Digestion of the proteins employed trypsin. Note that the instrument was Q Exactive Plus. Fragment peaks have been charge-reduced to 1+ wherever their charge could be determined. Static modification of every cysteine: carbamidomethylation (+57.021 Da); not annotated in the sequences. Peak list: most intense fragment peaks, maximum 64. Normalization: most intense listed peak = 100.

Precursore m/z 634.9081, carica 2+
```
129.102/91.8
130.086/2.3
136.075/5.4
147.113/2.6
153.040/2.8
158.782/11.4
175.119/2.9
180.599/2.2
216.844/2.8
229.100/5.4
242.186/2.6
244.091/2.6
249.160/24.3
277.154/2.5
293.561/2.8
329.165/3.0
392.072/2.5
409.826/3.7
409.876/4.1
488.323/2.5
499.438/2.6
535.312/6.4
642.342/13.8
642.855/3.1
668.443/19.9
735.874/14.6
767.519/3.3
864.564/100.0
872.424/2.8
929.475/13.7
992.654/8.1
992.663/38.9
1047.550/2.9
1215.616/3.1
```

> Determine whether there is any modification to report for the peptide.
None to report.

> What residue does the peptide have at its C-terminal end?
Arginine, R.

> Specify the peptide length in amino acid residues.
11 residues in total.

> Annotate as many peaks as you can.
y1 +R = 175.119, y6 = 668.443, y7 +V = 767.519, y8 +P = 864.564, y9 +K = 992.663, b2 +YI = 277.154, y9-17^2 = 488.323, a2 = 249.160, int(IK) = 242.186, Imm-Y = 136.075

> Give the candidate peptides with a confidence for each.
YIKPVPGLLLR, 99%